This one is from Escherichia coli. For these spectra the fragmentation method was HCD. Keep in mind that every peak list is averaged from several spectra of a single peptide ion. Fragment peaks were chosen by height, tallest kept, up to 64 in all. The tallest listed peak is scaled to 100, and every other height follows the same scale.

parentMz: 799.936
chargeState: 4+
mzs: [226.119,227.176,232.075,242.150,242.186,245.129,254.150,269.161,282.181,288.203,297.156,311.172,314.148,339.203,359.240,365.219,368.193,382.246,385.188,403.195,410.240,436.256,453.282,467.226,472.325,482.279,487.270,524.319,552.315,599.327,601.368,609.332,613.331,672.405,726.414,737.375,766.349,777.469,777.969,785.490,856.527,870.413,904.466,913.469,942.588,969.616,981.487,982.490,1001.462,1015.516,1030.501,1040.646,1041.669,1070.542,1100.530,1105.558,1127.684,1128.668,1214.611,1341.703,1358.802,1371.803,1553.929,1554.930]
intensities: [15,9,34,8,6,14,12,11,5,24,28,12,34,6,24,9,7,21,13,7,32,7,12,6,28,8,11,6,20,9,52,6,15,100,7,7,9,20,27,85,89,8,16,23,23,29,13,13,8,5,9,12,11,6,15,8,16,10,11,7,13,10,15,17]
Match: AGPALAAGC(+57.02)TMVLKPASQTPFSALALAELAIR
Certainty: near certain
Modified residues: carbamidomethylation on C9; Molecular formula: C142H238N38O41S2; Calculated monoisotopic mass: 3195.7148 Da; Cleavages seen: 20 of 31; Source protein: Succinate-semialdehyde dehydrogenase [NADP(+)] GabD (gabD, P25526); Position in protein: 167-198; Species: Escherichia coli; Order taken from the database: A1-P3, C9-T10, L13-K14, P15-T19, P20-F21, I31-R32
Identified fragments: 672.41 = y(6), 856.53 = y(8), 785.49 = y(7), 601.37 = y(5), 410.24 = b(5), 969.62 = y(9), 297.16 = b(4), 472.33 = y(4), 359.24 = y(3), 288.20 = y(2), 913.47 = b(19)++, 382.25 = a(5), 552.32 = b(7), 1127.68 = y(11), 904.47 = b(19)-H2O++, 1100.53 = b(12), 226.12 = b(3), 245.13 = internal-PF, 1040.65 = y(10), 269.16 = a(4), 1371.80 = y(13), 1001.46 = b(11), 870.41 = b(10), 1105.56 = b(23)-H2O++, 1341.70 = b(14), 403.20 = internal-PFSA, 609.33 = b(8), 524.32 = a(7), 242.19 = internal-LK, 1070.54 = b(22)-NH3++, 339.20 = internal-GPAL, 282.18 = internal-PAL